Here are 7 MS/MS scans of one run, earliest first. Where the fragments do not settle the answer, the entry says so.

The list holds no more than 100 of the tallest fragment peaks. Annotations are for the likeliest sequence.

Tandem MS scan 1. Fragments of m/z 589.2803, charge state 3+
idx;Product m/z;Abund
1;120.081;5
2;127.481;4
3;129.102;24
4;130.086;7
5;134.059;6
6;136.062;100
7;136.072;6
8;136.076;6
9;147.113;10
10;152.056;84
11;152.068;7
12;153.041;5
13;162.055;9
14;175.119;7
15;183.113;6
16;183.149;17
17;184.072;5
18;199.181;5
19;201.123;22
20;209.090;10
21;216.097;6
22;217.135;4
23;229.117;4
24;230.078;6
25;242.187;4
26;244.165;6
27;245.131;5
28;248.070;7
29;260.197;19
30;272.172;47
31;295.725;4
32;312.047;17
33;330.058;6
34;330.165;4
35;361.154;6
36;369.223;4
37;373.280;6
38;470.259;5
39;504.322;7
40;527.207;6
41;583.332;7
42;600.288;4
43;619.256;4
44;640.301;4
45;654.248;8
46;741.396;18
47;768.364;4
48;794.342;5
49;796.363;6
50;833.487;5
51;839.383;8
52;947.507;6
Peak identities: {"y1": 175.119, "y2": 272.172, "y3": 369.223, "y11++": 600.288, "b15++": 796.363, "b2-NH3": 183.113}
Putative IDs:
#1 KASS(ph)LDS(ph)AVPIAPPPR | 20%
#2 KAS(ph)SLDS(ph)AVPIAPPPR | 20%
#3 KAS(ph)S(ph)LDSAVPIAPPPR | 5%

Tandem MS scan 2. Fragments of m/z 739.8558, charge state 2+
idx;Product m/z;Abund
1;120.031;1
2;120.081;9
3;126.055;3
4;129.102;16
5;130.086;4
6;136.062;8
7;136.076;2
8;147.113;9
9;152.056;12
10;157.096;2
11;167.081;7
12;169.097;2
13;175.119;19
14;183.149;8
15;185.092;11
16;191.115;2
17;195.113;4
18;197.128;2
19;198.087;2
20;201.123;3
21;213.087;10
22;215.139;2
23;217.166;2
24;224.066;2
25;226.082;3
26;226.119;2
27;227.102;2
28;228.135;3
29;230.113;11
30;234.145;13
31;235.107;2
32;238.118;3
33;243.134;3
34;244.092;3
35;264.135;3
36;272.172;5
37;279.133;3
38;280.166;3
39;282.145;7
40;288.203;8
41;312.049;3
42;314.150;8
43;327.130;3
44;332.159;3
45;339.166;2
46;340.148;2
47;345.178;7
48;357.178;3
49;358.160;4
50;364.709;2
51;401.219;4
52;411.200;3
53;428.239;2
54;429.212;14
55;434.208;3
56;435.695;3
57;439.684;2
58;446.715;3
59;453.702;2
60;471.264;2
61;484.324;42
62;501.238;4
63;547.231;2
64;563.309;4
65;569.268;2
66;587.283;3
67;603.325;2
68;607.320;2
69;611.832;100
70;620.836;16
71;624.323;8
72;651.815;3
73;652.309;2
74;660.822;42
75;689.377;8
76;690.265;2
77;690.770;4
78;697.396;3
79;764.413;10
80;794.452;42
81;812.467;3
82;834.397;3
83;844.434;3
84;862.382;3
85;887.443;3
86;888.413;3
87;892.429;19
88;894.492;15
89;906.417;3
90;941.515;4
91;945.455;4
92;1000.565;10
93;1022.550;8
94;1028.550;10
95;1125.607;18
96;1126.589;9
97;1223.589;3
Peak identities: {"y1": 175.119, "y2": 288.203, "y4": 484.324, "y8": 892.429, "y8++": 446.715, "y11": 1223.589, "y12++": 660.822, "b6": 587.283, "y7-H3PO4": 697.396, "y8-H3PO4": 794.452, "y9-H3PO4": 941.515, "y9-H3PO4++": 471.264, "y10-H3PO4": 1028.550, "y11-H3PO4": 1125.607, "y11-H3PO4++": 563.309, "y12-H3PO4++": 611.832, "y12-H2O++": 651.815, "y12-NH3++": 652.309, "b3-H2O": 238.118, "b6-H2O": 569.268, "a3": 228.135, "internal SP-CO": 157.096, "internal SP-H2O": 167.081, "internal SP": 185.092, "internal PP": 195.113, "internal PV": 197.128, "internal SF": 235.107, "internal SPP-H2O": 264.135, "internal SPP": 282.145, "internal PSF-H2O": 314.150, "internal PSF": 332.159, "internal PPSF": 429.212, "immonium F": 120.081}
Putative IDs:
#1 ASPPSFPSGS(ph)PVLR | 70%
#2 ASPPSFPS(ph)GSPVLR | 30%
Protein match: Protein FAM117A (FAM117A, Q9C073)

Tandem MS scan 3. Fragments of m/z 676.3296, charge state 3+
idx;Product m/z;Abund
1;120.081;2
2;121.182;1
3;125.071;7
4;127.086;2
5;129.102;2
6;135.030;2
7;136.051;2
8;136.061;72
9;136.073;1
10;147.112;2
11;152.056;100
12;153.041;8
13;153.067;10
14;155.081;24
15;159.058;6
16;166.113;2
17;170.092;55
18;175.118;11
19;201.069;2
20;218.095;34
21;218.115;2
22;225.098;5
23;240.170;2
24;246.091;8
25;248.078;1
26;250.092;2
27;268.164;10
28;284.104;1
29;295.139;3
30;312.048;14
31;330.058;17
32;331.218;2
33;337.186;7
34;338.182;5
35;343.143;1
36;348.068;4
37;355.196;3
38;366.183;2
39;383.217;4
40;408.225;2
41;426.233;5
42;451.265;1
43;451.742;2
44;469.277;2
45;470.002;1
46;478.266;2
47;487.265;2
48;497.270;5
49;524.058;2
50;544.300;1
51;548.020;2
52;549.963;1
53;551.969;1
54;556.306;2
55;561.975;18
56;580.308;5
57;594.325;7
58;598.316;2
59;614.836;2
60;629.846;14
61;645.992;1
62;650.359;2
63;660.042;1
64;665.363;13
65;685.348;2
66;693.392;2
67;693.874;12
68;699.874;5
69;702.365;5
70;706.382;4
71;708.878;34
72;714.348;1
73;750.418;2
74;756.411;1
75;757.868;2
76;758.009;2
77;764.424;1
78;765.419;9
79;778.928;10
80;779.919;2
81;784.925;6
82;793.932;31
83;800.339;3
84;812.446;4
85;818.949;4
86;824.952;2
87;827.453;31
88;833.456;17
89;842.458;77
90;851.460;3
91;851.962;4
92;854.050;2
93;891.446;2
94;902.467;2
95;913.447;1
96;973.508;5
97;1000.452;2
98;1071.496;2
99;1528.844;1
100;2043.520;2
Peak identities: {"y1": 175.118, "y2": 331.218, "y2++": 166.113, "y7": 800.339, "y9": 1000.452, "y10": 1071.496, "y14++": 714.348, "y15++": 757.868, "y18++": 891.446, "b2": 246.091, "b3": 343.143, "y4-H2O": 487.265, "y7-H3PO4": 702.365, "y8-H3PO4++": 408.225, "y9-H3PO4": 902.467, "y9-H3PO4++": 451.742, "y10-H3PO4": 973.508, "y12-H3PO4++": 594.325, "y13-H3PO4++": 629.846, "y14-H3PO4++": 665.363, "y15-H3PO4++": 708.878, "y16-H3PO4++": 765.419, "y17-H3PO4++": 793.932, "y18-H3PO4++": 842.458, "a2": 218.095, "internal PGL": 268.164, "internal PGLS": 355.196, "internal PGLSA": 426.233, "internal PGLSAA": 497.270}
Putative IDs:
#1 NMPGLSAATLASLGGT(ph)SSRR | 35%
#2 NMPGLSAATLASLGGTSS(ph)RR | 30%
#3 NMPGLSAATLASLGGTS(ph)SRR | 30%
Protein match: Leucine-rich repeat flightless-interacting protein 1 (LRRFIP1, Q32MZ4)

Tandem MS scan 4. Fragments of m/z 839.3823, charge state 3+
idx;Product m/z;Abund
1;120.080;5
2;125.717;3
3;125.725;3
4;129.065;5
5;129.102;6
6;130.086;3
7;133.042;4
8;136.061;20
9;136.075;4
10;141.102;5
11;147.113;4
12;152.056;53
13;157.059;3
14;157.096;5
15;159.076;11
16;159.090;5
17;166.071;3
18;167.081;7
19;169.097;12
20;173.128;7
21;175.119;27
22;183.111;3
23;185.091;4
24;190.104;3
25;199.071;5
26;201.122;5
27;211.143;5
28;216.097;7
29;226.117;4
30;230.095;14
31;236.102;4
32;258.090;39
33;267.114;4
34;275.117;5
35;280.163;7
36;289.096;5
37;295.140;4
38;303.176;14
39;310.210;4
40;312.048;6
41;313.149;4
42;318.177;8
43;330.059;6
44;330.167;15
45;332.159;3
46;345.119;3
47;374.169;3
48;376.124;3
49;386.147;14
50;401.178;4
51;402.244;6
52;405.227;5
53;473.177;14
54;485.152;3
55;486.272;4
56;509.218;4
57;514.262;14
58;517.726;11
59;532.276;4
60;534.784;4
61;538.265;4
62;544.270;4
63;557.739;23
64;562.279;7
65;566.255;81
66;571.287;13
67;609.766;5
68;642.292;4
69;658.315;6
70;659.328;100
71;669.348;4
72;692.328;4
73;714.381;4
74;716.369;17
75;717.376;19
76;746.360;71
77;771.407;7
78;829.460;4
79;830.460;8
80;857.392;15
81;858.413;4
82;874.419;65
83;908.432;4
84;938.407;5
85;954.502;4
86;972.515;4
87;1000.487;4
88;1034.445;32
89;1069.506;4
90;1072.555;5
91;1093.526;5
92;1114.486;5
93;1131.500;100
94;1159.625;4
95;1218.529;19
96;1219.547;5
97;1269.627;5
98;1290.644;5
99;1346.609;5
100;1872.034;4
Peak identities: {"y1": 175.119, "y2": 303.176, "y3": 402.244, "y4": 562.279, "y5": 659.328, "y5++": 330.167, "y6": 746.360, "y7": 874.419, "y8": 1034.445, "y8++": 517.726, "y9": 1131.500, "y9++": 566.255, "y10": 1218.529, "y10++": 609.766, "y12": 1346.609, "b2": 201.122, "b5": 532.276, "b10": 1069.506, "y5-NH3": 642.292, "y7-NH3": 857.392, "y8-NH3++": 509.218, "y9-NH3": 1114.486, "y9-NH3++": 557.739, "b2-H2O": 183.111, "b3-H2O": 280.163, "b5-H2O": 514.262, "b7-H3PO4": 714.381, "b8-H3PO4": 771.407, "b9-H2O": 938.407, "b11-H3PO4": 1072.555, "a2": 173.128, "internal GA": 129.065, "internal PA-CO": 141.102, "internal SP-CO": 157.096, "internal TG": 159.076, "internal SP-H2O": 167.081, "internal PA": 169.097, "internal SP": 185.091, "internal QS": 216.097, "internal PC(cam)-CO": 230.095, "internal PC(cam)": 258.090, "internal C(cam)Q": 289.096, "internal QSP-H2O": 295.140, "internal QSP": 313.149, "internal PAY": 332.159, "internal SPC(cam)": 345.119, "internal PC(cam)Q": 386.147, "internal SPC(cam)Q": 473.177, "immonium C(cam)": 133.042, "immonium Y": 136.075}
Putative IDs:
#1 LSPAYS(ph)LGSLTGASPC(cam)QSPC(cam)VQR | 80%
#2 LSPAYSLGS(ph)LTGASPC(cam)QSPC(cam)VQR | 10%
#3 LS(ph)PAYSLGSLTGASPC(cam)QSPC(cam)VQR | 10%
Protein match: Pleckstrin homology-like domain family B member 1 (PHLDB1, Q86UU1)

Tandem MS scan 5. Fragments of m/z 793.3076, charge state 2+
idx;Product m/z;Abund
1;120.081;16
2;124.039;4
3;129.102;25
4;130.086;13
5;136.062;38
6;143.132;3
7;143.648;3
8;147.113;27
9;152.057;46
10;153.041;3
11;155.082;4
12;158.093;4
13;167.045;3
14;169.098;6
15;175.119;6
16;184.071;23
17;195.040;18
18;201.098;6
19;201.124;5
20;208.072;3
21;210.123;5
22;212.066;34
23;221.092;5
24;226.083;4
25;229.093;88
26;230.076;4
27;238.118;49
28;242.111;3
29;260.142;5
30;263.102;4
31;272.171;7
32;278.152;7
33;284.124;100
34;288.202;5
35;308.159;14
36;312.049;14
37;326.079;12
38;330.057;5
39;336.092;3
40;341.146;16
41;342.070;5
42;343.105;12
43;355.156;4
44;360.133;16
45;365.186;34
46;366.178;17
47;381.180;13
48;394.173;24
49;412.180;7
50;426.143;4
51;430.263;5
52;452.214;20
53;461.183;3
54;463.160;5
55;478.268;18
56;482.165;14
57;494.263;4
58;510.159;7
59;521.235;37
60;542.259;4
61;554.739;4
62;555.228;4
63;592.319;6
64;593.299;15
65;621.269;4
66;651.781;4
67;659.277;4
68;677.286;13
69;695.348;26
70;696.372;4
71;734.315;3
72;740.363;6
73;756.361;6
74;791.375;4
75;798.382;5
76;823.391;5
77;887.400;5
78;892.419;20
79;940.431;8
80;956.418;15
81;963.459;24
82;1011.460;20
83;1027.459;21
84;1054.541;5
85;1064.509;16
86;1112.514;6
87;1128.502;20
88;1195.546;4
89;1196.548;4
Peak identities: {"y1": 147.113, "y2": 278.152, "y3": 365.186, "y4": 478.268, "y5": 593.299, "y6": 740.363, "y7": 887.400, "b2": 229.093, "b3": 360.133, "b4": 461.183, "y1-H2O": 129.102, "y1-NH3": 130.086, "y2-H2O": 260.142, "y8-H3PO4": 956.418, "y9-H3PO4": 1027.459, "y10-H3PO4": 1128.502, "b2-NH3": 212.066, "b3-NH3": 343.105, "a2": 201.098, "immonium F": 120.081}
Putative IDs:
#1 NNMTAS(ph)M(ox)FDLSMK | 99%
Molecular formula: C61H101N16O25PS3; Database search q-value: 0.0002

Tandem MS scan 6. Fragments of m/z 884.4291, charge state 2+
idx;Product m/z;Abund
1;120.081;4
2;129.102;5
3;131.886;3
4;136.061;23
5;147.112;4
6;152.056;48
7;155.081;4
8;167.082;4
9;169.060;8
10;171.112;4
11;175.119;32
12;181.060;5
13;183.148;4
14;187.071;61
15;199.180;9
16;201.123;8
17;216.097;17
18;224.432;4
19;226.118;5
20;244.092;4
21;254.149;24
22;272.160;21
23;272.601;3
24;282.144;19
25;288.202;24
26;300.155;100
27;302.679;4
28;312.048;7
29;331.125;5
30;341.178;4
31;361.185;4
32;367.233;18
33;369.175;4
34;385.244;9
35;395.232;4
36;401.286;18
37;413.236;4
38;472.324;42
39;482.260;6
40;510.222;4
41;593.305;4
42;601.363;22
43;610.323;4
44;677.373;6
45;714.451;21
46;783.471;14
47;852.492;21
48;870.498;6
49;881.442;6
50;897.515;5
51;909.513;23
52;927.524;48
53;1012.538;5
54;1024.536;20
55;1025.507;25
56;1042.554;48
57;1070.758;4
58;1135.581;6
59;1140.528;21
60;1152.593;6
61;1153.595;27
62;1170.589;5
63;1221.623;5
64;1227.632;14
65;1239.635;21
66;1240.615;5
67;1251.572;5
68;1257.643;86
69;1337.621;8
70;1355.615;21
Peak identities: {"y1": 175.119, "y2": 288.202, "y3": 401.286, "y4": 472.324, "y5": 601.363, "y6": 714.451, "y7": 881.442, "y9": 1025.507, "y10": 1140.528, "y12": 1355.615, "b2": 187.071, "b3": 300.155, "b4": 413.236, "y7-H3PO4": 783.471, "y8-H3PO4": 870.498, "y9-H3PO4": 927.524, "y10-H3PO4": 1042.554, "y11-NH3": 1251.572, "y12-H3PO4": 1257.643, "y12-H2O": 1337.621, "b2-H2O": 169.060, "b3-H2O": 282.144, "b4-H2O": 395.232, "b5-H2O": 482.260, "b6-H2O": 610.323, "a3": 272.160, "a4": 385.244, "internal GL": 171.112, "internal IS": 201.123, "internal SQ": 216.097, "internal QD": 244.092, "internal SQD": 331.125}
Putative IDs:
#1 EGLISQDGSS(ph)LEALLR | 98%
Molecular formula: C71H123N20O30P; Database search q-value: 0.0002; Protein match: Zinc finger protein ubi-d4 (DPF2, Q92785)

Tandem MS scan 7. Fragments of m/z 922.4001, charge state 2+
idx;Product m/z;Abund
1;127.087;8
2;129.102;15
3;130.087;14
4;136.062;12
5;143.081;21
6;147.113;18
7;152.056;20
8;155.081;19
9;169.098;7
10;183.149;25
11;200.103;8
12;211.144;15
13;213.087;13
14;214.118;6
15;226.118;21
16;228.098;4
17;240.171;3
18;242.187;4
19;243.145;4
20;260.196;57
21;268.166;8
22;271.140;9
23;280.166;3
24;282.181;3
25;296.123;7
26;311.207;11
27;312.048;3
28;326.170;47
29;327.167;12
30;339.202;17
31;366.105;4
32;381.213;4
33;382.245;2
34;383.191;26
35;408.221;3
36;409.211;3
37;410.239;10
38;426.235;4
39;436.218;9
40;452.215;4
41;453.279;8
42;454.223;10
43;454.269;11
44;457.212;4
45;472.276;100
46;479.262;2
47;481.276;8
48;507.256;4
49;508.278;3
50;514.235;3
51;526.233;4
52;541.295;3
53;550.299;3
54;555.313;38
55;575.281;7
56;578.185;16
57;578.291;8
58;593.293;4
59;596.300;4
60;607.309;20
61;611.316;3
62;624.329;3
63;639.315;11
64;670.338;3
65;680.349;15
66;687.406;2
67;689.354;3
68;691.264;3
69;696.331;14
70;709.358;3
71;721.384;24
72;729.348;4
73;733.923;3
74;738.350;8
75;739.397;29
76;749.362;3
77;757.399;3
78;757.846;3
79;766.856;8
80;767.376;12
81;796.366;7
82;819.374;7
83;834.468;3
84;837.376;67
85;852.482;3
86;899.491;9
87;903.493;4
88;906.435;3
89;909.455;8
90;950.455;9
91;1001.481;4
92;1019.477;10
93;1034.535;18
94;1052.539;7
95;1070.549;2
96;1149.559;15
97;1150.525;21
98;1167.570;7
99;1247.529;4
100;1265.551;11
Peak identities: {"y1": 147.113, "y2": 260.196, "y4": 472.276, "y7": 837.376, "y8": 950.455, "b2": 143.081, "b3": 214.118, "b4": 271.140, "b6": 481.276, "b7": 596.300, "y1-H2O": 129.102, "y1-NH3": 130.087, "y2-H2O": 242.187, "y4-H2O": 454.269, "y5-H3PO4": 555.313, "y7-H3PO4": 739.397, "y8-H3PO4": 852.482, "y9-H3PO4": 1019.477, "y10-H3PO4": 1150.525, "y11-H3PO4": 1265.551, "y13-H3PO4++": 738.350, "y14-H3PO4++": 766.856, "b7-H2O": 578.291, "b9-H3PO4": 796.366, "b10-H3PO4": 909.455, "a4": 243.145, "a6": 453.279, "internal GP-CO": 127.087, "internal GP": 155.081, "internal PL-CO": 183.149, "internal AAG": 200.103, "internal PL": 211.144, "internal PD": 213.087, "internal AGP": 226.118, "internal GPL": 268.166, "internal PLD": 326.170, "internal AGPL": 339.202, "internal PST(ph)": 366.105, "internal GPLD": 383.191, "internal PLDM": 457.212, "internal PST(ph)PD": 578.185, "internal PST(ph)PDI": 691.264}
Putative IDs:
#1 AAAGPLDMS(ph)LPST(ph)PDIK | 95%
Molecular formula: C73H124N18O31P2S; Protein match: Cyclic AMP-dependent transcription factor ATF-7 (ATF7, P17544)

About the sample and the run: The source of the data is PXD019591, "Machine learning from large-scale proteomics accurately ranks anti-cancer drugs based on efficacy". The sample was taken from Homo sapiens. Sample conditions: material: cancer cell line. Proteins were subjected to digestion with trypsin. The fragmentation method was HCD, and the measurements were made on Q Exactive Plus.